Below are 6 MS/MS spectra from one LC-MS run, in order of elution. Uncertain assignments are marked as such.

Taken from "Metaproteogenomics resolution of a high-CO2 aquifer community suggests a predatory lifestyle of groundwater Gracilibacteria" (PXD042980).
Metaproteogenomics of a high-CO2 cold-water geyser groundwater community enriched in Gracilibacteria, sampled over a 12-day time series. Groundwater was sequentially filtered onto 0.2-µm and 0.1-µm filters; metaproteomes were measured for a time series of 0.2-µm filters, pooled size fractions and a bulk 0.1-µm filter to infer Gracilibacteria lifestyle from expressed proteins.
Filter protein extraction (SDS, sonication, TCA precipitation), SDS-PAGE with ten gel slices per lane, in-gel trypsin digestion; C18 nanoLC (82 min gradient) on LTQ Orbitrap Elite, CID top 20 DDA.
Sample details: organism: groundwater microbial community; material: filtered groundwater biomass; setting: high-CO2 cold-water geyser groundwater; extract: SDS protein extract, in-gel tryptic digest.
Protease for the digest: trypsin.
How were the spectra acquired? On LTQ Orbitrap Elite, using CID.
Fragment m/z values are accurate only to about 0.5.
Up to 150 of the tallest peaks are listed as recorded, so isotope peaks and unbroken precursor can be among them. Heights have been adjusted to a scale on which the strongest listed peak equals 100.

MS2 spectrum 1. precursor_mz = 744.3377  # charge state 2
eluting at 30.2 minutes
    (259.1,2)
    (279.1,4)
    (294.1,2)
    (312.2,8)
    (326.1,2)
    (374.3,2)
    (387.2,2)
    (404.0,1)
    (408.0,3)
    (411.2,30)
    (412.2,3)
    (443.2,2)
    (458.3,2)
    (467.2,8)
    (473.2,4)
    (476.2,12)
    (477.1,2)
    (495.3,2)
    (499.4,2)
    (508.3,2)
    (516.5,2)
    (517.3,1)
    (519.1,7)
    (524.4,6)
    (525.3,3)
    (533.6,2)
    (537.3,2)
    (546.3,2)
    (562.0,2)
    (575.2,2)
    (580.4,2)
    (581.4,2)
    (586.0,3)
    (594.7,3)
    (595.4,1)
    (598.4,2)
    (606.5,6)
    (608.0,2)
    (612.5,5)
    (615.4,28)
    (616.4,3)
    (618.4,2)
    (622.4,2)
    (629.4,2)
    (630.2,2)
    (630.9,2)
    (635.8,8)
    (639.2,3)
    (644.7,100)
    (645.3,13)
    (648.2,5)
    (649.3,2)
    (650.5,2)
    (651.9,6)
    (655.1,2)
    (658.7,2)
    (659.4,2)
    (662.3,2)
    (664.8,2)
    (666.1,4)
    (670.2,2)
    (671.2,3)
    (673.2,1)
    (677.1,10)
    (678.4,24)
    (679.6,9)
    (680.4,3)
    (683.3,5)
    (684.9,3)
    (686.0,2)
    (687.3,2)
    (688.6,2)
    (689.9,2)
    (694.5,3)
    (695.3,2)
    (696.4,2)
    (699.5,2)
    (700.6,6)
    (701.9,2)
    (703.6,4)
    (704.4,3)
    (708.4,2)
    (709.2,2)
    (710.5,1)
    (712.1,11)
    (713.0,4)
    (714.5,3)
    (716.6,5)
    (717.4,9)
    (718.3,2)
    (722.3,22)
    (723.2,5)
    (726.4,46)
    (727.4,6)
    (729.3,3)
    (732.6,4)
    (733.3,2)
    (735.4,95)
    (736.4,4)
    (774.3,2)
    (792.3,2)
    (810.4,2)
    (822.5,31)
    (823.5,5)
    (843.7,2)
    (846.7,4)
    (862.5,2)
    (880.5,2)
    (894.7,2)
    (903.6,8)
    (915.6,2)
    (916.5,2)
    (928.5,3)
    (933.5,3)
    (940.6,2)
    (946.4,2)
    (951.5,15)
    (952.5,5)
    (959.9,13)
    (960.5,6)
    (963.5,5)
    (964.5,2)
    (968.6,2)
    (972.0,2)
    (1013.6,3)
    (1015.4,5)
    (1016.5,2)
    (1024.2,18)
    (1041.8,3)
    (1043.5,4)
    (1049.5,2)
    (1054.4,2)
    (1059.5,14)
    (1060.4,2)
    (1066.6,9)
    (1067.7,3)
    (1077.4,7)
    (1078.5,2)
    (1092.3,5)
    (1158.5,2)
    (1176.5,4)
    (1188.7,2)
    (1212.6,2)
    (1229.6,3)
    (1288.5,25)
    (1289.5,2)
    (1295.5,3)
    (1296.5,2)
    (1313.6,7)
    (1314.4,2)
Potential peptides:
1. Q(deam)EYDESGPGIVHR	high, 98%
Mods: deamidation on Q1
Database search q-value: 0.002
Measured neutral mass: 1486.661 Da
Fragment ions: 259.1 b(2), 312.2 y(2), 411.2 y(3), 412.2 y(3)+i, 476.2 y(9)^2, 519.1 b(4)-H2O, 524.4 y(4), 525.3 y(4)+i, 581.4 y(5), 615.4 y(11)^2, 648.2 b(5)-H2O, 678.4 y(6), 679.6 y(6)+i, 717.4 y(7)-H2O, 718.3 y(7)-H2O+i, 822.5 y(8), 823.5 y(8)+i, 933.5 y(9)-H2O, 946.4 b(9)-H2O, 951.5 y(9), 952.5 y(9)+i, 1059.5 b(10)-H2O, 1066.6 y(10), 1067.7 y(10)+i, 1077.4 b(10), 1078.5 b(10)+i, 1158.5 b(11)-H2O, 1176.5 b(11), 1229.6 y(11), 1295.5 b(12)-H2O, 1313.6 b(12), 1314.4 b(12)+i

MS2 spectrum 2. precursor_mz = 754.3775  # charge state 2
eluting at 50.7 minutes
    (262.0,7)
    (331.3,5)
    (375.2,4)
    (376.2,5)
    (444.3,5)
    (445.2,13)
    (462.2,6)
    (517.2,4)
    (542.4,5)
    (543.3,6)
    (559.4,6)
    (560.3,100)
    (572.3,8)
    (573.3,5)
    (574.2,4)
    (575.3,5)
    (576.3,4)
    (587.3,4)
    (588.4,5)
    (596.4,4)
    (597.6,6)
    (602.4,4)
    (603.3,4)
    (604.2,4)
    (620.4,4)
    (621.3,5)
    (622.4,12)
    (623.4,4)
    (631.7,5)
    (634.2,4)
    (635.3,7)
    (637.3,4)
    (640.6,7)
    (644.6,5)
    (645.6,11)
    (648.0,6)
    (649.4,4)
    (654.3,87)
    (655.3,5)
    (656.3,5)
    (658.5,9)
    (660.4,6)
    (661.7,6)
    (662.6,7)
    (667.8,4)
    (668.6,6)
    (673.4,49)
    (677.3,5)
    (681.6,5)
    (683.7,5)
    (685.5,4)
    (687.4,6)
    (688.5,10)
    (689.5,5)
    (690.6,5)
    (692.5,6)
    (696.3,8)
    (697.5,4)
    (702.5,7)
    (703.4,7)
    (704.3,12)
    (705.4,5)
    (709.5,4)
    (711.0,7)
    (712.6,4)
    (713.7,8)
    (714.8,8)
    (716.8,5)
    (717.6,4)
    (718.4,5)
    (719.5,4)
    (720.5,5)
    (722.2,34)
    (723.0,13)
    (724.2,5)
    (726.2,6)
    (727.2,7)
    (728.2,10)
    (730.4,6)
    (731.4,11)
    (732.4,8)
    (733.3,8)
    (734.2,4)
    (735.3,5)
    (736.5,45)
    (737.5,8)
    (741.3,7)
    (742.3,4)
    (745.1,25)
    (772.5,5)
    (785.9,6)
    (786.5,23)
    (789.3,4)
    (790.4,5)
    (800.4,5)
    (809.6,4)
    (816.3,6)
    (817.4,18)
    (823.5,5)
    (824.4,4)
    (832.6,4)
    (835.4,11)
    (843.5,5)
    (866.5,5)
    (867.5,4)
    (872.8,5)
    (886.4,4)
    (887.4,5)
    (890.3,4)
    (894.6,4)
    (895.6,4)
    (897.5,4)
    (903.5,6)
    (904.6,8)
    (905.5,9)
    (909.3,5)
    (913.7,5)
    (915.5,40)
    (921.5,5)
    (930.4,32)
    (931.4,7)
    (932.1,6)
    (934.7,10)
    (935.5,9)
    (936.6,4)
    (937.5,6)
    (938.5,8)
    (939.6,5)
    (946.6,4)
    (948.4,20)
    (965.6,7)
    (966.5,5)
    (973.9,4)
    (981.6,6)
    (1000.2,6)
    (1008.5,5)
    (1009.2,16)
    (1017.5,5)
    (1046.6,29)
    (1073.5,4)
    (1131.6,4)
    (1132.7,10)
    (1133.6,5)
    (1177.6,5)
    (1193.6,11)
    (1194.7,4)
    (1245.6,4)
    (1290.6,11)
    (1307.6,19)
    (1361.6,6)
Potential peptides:
1. TVNM(ox)MELIN(deam)NIAK	low, 50%
2. TVNM(ox)MELINN(deam)IAK	low, 50%
Measured neutral mass: 1506.740 Da
Fragment ions (top candidate): 331.3 y(3), 444.3 b(4)-H2O, 445.2 y(4), 462.2 b(4), 543.3 y(5)-NH3, 560.3 y(5), 654.3 y(11)^2, 673.4 y(6), 704.3 b(6)-H2O or y(12)^2, 722.2 b(6), 786.5 y(7), 817.4 b(7)-H2O, 835.4 b(7), 897.5 y(8)-H2O, 915.5 y(8), 930.4 b(8)-H2O, 948.4 b(8), 1046.6 y(9), 1193.6 y(10), 1194.7 y(10)+i, 1290.6 b(11), 1307.6 y(11), 1361.6 b(12)

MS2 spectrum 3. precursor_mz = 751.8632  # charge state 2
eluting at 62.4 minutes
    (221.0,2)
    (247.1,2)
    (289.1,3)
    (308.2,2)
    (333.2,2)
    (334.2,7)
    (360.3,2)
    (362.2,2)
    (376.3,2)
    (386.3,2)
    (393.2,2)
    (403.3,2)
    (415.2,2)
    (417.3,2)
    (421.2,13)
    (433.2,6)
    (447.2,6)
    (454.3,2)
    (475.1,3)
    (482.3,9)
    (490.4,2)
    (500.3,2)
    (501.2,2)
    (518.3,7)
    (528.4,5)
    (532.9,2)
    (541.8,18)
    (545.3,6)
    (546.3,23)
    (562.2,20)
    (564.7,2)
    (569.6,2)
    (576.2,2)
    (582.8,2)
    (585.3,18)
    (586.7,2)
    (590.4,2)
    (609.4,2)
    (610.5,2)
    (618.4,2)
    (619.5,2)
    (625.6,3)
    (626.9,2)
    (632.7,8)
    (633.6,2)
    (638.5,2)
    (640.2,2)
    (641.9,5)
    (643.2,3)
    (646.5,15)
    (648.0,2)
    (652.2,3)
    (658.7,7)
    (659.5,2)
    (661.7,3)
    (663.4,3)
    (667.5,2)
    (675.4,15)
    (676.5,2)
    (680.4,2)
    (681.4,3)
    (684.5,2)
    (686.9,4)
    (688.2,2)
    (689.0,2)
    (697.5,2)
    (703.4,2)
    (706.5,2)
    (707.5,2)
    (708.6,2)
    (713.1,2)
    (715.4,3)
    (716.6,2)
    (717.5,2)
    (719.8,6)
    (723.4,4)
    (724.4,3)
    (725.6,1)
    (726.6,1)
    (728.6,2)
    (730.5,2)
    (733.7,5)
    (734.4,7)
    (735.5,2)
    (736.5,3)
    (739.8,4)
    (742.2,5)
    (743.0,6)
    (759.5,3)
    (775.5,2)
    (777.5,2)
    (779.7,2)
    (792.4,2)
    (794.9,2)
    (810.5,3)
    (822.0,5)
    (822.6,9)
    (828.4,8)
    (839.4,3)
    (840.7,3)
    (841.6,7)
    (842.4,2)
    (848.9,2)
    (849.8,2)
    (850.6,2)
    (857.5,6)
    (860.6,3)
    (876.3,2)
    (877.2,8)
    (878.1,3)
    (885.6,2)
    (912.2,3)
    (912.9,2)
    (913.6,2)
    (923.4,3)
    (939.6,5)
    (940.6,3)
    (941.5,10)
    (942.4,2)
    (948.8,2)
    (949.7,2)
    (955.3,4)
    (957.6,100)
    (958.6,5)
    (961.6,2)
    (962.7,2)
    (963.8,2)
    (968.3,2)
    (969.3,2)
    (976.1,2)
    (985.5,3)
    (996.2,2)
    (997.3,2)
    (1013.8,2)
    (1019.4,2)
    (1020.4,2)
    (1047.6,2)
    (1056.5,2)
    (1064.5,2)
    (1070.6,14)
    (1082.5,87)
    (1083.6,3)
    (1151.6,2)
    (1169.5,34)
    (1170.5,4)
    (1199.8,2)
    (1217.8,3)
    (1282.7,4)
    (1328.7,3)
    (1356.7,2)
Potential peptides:
1. GYLSPYFIN(deam)NADK	medium, 75%
2. GYLSPYFINN(deam)ADK	very low, 20%
Measured neutral mass: 1501.712 Da
Fragment ions (top candidate): 334.2 b(3), 393.2 a(4), 403.3 b(4)-H2O, 421.2 b(4), 447.2 y(4), 518.3 b(5), 541.8 y(9)^2, 545.3 y(5)-NH3, 562.2 y(5), 585.3 y(10)^2, 675.4 y(6), 676.5 y(6)+i, 681.4 b(6), 810.5 b(7)-H2O, 822.6 y(7), 828.4 b(7), 923.4 b(8)-H2O, 941.5 b(8), 942.4 b(8)+i, 985.5 y(8), 1082.5 y(9), 1083.6 y(9)+i, 1169.5 y(10), 1170.5 b(10), 1282.7 y(11)

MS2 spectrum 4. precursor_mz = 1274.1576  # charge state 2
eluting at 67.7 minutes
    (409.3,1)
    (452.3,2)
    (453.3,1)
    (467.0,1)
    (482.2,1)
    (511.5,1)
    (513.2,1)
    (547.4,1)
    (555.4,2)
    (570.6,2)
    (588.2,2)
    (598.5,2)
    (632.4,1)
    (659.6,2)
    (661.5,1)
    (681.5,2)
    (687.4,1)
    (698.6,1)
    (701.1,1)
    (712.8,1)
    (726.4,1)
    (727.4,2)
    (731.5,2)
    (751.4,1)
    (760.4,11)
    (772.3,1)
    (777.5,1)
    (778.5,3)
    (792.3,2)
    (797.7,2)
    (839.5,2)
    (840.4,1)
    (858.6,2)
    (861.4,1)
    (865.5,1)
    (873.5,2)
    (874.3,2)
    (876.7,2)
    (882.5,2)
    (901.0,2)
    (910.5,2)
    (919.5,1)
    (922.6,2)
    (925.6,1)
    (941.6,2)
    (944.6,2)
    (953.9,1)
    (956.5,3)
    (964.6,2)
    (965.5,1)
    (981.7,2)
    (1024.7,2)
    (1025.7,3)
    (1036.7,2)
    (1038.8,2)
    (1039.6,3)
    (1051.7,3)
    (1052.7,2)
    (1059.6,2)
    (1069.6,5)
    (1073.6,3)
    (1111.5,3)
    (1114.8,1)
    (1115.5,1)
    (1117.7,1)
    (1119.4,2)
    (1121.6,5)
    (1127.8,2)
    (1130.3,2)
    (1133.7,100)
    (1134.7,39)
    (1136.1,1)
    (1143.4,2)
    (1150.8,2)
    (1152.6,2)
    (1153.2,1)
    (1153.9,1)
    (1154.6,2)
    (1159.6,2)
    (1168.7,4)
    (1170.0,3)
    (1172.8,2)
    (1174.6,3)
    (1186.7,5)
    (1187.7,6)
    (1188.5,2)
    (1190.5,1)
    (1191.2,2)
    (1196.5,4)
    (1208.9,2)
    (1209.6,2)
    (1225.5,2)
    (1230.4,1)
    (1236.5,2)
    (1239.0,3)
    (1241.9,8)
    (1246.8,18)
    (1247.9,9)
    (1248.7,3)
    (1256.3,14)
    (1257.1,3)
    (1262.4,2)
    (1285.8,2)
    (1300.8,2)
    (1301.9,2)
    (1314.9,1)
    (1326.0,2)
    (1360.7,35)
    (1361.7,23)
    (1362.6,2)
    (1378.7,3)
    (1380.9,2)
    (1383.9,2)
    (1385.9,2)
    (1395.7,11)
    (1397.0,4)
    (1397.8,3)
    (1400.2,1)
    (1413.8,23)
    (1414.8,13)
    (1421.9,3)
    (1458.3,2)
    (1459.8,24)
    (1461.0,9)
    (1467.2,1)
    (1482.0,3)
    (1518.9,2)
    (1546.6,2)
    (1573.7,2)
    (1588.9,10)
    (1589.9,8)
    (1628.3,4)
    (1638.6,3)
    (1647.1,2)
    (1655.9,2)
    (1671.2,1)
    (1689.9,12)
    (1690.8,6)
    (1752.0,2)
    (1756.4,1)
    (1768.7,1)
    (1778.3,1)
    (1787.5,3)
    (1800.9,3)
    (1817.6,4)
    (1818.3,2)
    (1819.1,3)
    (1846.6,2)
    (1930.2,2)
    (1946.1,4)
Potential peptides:
1. IELSSAQQTEVNLPYITADATGPK picked at isotope +1	high, 99%
Mods: none
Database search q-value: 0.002
Measured neutral mass: 2546.301 Da (M+1 peak)
Fragment ions: 760.4 y(8), 873.5 y(9), 1036.7 y(10), 1059.6 a(10), 1069.6 b(10)-H2O, 1133.7 y(11), 1134.7 y(11)+i, 1168.7 b(11)-H2O, 1186.7 b(11), 1246.8 y(12), 1247.9 y(12)+i, 1360.7 y(13), 1361.7 y(13)+i, 1385.9 a(13), 1395.7 b(13)-H2O, 1413.8 b(13), 1414.8 b(13)+i, 1459.8 y(14), 1461.0 y(14)+i, 1588.9 y(15), 1589.9 y(15)+i, 1689.9 y(16), 1690.8 y(16)+i, 1800.9 y(17)-NH3, 1946.1 y(18)

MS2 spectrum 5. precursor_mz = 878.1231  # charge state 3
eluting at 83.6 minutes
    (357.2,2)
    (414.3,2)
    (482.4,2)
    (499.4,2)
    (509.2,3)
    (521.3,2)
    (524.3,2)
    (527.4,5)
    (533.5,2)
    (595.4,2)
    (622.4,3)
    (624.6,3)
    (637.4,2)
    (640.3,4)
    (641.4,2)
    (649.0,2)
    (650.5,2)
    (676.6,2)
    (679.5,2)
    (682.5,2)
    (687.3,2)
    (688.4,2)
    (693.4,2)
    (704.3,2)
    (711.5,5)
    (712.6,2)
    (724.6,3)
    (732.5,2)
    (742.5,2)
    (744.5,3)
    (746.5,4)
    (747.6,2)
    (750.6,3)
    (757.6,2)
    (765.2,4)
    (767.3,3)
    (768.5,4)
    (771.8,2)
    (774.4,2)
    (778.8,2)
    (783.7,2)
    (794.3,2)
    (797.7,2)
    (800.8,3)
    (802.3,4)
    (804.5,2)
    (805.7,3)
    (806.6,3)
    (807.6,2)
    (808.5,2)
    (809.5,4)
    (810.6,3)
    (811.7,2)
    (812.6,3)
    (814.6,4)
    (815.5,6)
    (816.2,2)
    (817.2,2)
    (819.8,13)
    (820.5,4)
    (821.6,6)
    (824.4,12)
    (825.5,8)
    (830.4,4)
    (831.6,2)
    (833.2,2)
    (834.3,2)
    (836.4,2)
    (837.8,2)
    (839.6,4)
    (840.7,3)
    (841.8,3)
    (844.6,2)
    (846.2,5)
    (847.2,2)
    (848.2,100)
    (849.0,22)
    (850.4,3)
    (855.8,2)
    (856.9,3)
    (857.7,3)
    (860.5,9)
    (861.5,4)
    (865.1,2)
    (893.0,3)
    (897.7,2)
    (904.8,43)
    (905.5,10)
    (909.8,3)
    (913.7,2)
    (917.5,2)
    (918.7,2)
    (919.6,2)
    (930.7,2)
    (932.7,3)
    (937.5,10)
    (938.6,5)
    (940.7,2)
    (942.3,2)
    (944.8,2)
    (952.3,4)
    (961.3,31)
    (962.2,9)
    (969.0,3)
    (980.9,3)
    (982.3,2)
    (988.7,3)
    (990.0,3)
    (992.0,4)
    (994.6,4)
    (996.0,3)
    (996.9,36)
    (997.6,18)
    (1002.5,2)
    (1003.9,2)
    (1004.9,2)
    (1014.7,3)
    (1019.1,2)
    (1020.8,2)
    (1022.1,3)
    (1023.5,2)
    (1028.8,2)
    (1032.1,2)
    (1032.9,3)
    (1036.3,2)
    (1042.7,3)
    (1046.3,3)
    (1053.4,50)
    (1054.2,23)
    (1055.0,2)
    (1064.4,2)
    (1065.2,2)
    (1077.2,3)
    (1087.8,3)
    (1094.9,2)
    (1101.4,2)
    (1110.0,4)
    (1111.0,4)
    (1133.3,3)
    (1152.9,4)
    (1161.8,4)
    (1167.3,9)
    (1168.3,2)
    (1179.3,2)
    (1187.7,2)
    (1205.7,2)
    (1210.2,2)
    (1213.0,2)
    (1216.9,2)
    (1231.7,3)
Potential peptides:
1. GLQDIIAILGM(ox)DELSEDDKLTVAR picked at isotope +1	high, 99%
Mods: oxidation on M11
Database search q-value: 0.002
Measured neutral mass: 2631.347 Da (M+1 peak)
Fragment ions: 414.3 b(4), 527.4 b(5), 640.3 b(6), 641.4 b(6)+i, 711.5 b(7), 712.6 b(7)+i, 819.8 y(14)^2, 824.4 b(8), 825.5 b(8)+i, 848.2 y(15)^2, 904.8 y(16)^2, 917.5 y(8), 918.7 y(8)+i, 937.5 b(9), 938.6 b(9)+i, 961.3 y(17)^2, 994.6 b(10), 996.9 y(18)^2, 1053.4 y(19)^2, 1167.3 y(21)^2

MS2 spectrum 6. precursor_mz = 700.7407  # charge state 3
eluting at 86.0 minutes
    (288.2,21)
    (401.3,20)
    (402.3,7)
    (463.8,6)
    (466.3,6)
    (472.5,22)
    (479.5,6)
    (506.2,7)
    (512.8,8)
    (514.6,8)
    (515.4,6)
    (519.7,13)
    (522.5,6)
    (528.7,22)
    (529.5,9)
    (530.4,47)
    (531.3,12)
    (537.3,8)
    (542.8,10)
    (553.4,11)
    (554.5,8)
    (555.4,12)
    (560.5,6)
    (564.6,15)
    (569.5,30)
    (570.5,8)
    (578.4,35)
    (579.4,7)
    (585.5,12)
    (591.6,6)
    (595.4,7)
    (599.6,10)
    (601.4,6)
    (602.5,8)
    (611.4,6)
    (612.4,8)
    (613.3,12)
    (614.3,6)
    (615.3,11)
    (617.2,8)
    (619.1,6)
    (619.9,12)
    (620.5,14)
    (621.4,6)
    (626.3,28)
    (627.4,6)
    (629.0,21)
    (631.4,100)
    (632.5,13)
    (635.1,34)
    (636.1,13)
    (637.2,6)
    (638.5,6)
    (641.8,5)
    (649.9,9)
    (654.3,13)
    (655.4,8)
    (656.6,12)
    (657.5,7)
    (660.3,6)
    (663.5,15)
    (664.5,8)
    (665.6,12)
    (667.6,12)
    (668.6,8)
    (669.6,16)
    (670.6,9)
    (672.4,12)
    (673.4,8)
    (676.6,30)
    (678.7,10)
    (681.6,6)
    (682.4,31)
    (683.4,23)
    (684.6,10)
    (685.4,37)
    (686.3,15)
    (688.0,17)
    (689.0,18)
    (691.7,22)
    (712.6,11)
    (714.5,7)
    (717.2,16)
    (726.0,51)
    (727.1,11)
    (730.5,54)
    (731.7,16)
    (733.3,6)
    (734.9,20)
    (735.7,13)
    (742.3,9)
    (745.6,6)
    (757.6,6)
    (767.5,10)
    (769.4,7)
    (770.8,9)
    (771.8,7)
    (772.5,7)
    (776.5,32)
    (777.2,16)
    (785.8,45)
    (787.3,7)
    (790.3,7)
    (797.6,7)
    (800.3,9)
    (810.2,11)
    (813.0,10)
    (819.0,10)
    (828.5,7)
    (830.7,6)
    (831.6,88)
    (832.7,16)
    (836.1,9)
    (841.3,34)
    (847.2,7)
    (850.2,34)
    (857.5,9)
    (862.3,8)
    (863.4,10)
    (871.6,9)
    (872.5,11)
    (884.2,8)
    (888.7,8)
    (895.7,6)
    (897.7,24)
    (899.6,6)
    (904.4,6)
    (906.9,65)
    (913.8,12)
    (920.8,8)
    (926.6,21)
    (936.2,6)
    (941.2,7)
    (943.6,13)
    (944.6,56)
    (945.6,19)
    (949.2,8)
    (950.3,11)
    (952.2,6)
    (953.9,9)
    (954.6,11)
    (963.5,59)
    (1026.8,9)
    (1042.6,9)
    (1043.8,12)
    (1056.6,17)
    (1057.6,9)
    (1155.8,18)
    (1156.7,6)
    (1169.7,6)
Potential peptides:
1. LREGVTATDLVLTVTELLR picked at isotope +1	high, 99%
Mods: none
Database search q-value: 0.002
Measured neutral mass: 2099.200 Da (M+1 peak)
Fragment ions: 288.2 y(2), 401.3 y(3), 402.3 y(3)+i, 472.5 b(9)^2, 522.5 y(9)^2, 530.4 y(4), 531.3 y(4)+i, 537.3 b(5)-H2O, 555.4 b(5), 569.5 b(11)-H2O^2, 578.4 b(11)^2, 631.4 y(5), 632.5 y(5)+i, 635.1 b(12)^2, 685.4 b(13)^2, 726.0 b(14)-H2O^2, 730.5 y(6), 731.7 y(6)+i, 776.5 b(15)-H2O^2, 785.8 b(15)^2, 828.5 b(8), 831.6 y(7), 832.7 y(7)+i, 841.3 b(16)-H2O^2, 850.2 b(16)^2, 906.9 b(17)^2, 926.6 y(8)-H2O, 943.6 b(9), 944.6 y(8), 945.6 y(8)+i, 963.5 b(18)^2, 1043.8 y(9), 1056.6 b(10), 1057.6 b(10)+i, 1155.8 b(11), 1156.7 b(11)+i